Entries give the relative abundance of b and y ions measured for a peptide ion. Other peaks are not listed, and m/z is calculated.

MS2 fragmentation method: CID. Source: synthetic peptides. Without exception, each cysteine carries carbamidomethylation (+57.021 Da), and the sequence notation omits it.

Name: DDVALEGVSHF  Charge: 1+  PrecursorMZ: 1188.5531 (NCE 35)
(390.177 23) = y3
(401.167 4) = b4
(489.246 5) = y4
(514.251 6) = b5
(546.267 44) = y5
(643.293 8) = b6
(675.310 23) = y6
(700.315 19) = b7
(788.394 30) = y7
(799.383 39) = b8
(859.431 24) = y8
(886.415 18) = b9
(958.499 100) = y9
(1023.474 79) = b10
(1073.526 53) = y10

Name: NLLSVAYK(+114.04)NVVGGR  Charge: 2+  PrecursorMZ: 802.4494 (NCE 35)
(228.134 2) = b2
(232.140 3) = y2
(289.162 29) = y3
(341.218 18) = b3
(388.230 27) = y4
(422.243 1) = y7++
(428.250 5) = b4
(487.299 10) = y5
(503.775 3) = y8++
(527.319 3) = b5
(539.294 6) = y9++
(588.828 5) = y10++
(598.356 7) = b6
(601.342 57) = y6
(632.344 17) = y11++
(688.886 37) = y12++
(745.428 48) = y13++
(761.419 5) = b7
(843.480 42) = y7
(1003.557 19) = b8
(1006.543 69) = y8
(1077.580 100) = y9
(1117.600 4) = b9
(1176.648 23) = y10
(1216.668 16) = b10
(1263.680 47) = y11
(1315.737 32) = b11
(1372.758 9) = b12
(1376.765 6) = y12
(1429.780 3) = b13

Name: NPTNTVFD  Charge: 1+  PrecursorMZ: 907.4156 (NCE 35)
(313.151 5) = b3
(380.182 2) = y3
(427.194 7) = b4
(481.229 2) = y4
(528.241 15) = b5
(595.272 5) = y5
(627.310 100) = b6
(696.320 8) = y6
(774.378 47) = b7
(793.373 22) = y7

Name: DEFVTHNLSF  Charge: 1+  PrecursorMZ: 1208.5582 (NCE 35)
(592.261 3) = b5
(617.304 15) = y5
(718.352 17) = y6
(729.320 18) = b6
(817.420 5) = y7
(843.363 51) = b7
(956.447 100) = b8
(964.489 13) = y8
(1043.479 53) = b9
(1093.531 15) = y9

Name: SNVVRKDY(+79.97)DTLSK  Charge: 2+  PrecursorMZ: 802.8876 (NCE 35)
(234.145 6) = y2
(301.151 14) = b3
(347.229 8) = y3
(400.219 5) = b4
(448.277 55) = y4
(461.184 2) = y7++
(521.740 4) = b8++
(556.320 24) = b5
(563.304 8) = y5
(579.253 17) = b9++
(603.282 13) = y9++
(629.777 13) = b10++
(652.816 31) = y10++
(684.415 24) = b6
(686.319 33) = b11++
(702.350 15) = y11++
(729.835 49) = b12++
(759.372 15) = y12++
(806.333 1) = y6
(921.360 11) = y7
(1042.472 11) = b8
(1049.455 14) = y8
(1157.499 100) = b9
(1205.556 4) = y9
(1258.546 12) = b10
(1304.625 12) = y10
(1371.630 38) = b11
(1403.693 1) = y11
(1458.662 6) = b12